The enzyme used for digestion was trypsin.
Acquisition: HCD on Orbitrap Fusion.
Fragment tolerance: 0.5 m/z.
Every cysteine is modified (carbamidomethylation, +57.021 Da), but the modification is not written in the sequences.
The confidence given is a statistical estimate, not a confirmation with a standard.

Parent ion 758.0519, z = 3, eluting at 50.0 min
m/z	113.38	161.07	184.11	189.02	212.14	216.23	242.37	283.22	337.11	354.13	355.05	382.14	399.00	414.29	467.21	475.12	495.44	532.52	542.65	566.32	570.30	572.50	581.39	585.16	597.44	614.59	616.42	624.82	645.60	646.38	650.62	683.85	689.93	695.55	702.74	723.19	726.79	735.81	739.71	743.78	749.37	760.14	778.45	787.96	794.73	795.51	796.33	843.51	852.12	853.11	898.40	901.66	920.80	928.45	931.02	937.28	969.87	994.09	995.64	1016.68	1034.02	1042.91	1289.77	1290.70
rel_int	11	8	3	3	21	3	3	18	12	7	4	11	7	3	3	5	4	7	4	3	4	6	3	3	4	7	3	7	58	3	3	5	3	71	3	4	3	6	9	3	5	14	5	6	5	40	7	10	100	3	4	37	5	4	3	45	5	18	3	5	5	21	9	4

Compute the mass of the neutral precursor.
Neutral mass = 3 × (m/z − 1.00728) = 2271.134 Da.

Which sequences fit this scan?
GMPNAVIANDPEGKFDREALK (prob. 0.99)

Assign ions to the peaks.
161.07 = a2, 189.02 = b2, 382.14 = b4-H2O, 570.30 = b6, 616.42 = y5, 645.60 = y11(2+), 695.55 = y19(3+), 760.14 = y13(2+), 795.51 = y14(2+), 852.12 = y15(2+), 901.66 = y16(2+), 937.28 = y17(2+), 994.09 = y18(2+), 1042.91 = y19(2+), 1289.77 = y11, 1290.70 = y11 isotope